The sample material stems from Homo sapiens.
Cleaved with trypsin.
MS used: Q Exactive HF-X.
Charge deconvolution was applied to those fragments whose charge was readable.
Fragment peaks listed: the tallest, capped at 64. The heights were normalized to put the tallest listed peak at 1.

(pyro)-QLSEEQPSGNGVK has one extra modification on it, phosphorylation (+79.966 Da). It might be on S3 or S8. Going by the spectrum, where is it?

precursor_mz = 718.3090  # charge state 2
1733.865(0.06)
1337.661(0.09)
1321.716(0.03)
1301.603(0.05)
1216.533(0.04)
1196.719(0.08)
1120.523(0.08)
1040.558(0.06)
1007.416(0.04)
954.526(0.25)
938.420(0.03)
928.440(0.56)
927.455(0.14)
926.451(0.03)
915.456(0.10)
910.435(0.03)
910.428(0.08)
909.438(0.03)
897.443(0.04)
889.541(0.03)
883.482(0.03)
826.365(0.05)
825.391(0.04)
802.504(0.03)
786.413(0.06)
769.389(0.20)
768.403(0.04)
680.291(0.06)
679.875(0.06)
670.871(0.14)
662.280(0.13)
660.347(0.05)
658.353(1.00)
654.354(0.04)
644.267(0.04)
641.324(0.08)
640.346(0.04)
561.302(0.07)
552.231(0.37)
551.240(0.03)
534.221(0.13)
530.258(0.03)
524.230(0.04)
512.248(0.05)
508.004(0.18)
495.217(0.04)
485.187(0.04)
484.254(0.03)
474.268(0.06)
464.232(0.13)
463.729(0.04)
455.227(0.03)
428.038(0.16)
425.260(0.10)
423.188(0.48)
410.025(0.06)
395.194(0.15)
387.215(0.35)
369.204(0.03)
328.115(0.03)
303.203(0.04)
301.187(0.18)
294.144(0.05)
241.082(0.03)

Assigned site S3: (pyro)-QLS(ph)EEQPSGNGVK. y6 at 561.302, y7 at 658.353 and y9 at 915.456 can be matched with the modification on S3, but not with it on S8.

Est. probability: 99%
What each peak is:
b3-H3PO4	294.144
y3	303.203
b4-H3PO4	423.188
y5	474.268
int. PSGNGV	512.248
b5-H3PO4	552.231
y6	561.302
y7-H2O	640.346
y7-NH3	641.324
y7	658.353
b6-H3PO4	680.291
y8-H2O	768.403
y8-NH3	769.389
y8	786.413
y9-H2O	897.443
y9	915.456